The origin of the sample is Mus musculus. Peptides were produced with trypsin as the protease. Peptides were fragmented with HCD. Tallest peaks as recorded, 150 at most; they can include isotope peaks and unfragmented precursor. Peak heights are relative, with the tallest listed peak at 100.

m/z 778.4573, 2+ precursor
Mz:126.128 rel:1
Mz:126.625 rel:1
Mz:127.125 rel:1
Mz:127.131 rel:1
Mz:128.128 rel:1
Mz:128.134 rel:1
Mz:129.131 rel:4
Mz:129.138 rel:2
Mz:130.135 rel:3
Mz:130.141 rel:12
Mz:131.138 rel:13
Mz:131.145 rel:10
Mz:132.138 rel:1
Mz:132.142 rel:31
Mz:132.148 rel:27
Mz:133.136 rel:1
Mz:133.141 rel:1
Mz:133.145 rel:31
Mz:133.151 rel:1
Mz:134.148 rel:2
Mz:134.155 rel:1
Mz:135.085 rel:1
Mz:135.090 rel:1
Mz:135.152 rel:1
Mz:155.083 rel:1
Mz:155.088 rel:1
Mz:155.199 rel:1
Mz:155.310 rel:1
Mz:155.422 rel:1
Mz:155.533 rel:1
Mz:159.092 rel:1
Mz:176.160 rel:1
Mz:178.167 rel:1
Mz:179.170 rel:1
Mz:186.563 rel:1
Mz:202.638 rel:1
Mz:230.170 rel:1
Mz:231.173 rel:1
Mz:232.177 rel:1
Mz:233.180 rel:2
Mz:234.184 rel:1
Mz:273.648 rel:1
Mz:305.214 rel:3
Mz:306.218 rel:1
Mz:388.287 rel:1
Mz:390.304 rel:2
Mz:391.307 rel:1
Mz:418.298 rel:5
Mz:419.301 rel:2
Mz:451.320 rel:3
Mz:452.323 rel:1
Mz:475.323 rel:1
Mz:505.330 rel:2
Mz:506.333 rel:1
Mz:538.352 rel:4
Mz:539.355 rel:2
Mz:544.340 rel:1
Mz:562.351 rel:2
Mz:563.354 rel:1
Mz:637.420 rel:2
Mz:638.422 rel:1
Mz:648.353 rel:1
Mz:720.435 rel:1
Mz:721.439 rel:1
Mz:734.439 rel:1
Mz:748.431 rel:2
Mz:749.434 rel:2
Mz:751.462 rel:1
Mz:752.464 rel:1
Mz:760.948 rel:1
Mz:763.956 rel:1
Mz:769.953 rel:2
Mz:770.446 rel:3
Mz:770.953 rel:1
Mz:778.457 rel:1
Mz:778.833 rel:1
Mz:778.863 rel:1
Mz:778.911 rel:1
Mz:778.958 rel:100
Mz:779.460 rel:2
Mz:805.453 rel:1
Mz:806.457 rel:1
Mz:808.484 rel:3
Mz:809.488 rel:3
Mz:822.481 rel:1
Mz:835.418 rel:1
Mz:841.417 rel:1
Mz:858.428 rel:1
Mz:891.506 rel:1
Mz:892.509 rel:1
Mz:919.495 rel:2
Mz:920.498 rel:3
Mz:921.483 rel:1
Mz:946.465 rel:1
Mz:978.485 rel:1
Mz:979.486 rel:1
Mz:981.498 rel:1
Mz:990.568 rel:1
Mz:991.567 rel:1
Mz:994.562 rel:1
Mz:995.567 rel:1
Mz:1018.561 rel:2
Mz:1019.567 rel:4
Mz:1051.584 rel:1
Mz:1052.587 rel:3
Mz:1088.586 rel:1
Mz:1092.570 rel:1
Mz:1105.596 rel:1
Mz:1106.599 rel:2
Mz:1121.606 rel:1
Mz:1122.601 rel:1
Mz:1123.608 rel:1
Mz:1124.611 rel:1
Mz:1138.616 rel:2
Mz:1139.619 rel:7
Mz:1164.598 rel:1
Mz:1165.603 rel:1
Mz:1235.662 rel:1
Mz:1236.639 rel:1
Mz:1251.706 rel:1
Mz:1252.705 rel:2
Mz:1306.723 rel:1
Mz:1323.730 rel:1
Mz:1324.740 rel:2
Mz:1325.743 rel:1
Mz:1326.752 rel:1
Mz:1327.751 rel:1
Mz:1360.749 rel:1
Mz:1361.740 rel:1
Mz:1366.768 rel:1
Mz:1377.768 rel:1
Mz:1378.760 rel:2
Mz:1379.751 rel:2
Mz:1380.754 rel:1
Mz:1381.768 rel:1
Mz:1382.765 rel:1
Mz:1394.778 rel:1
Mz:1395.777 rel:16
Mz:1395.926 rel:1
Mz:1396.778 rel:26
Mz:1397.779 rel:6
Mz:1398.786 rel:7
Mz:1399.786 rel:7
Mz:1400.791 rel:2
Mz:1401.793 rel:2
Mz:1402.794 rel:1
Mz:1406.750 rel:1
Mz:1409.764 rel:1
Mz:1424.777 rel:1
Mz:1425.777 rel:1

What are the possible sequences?
(tmtpro)-LSGWGNVSK(tmtpro) 0.99

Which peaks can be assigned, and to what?
tag reporter	126.128
tag reporter	127.125
tag reporter	127.131
tag reporter	128.128
tag reporter	128.134
tag reporter	129.131
tag reporter	129.138
tag reporter	130.135
tag reporter	130.141
tag reporter	131.138
tag reporter	131.145
tag reporter	132.138
tag reporter	132.142
tag reporter	132.148
tag reporter	133.136
tag reporter	133.141
tag reporter	133.145
tag reporter	133.151
tag reporter	134.148
tag reporter	134.155
tag reporter	135.152
imm W	159.092
tag ion	305.214
tag ion iso1	306.218
a1	390.304
a1 iso1	391.307
b1	418.298
b1 iso1	419.301
y1	451.320
y1 iso1	452.323
b2	505.330
b2 iso1	506.333
y2	538.352
y2 iso1	539.355
b3-H2O	544.340
b3	562.351
b3 iso1	563.354
y3	637.420
y3 iso1	638.422
a4	720.435
a4 iso1	721.439
y4-NH3	734.439
b4	748.431
y4	751.462
y4 iso1	752.464
precursor++	778.457
b5	805.453
y5	808.484
y5 iso1	809.488
a6	891.506
b6	919.495
a7	990.568
y6	994.562
b7	1018.561
y7	1051.584
b8	1105.596
y8	1138.616

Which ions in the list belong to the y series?
y1, y2, y3, y4, y5, y6, y7 and y8.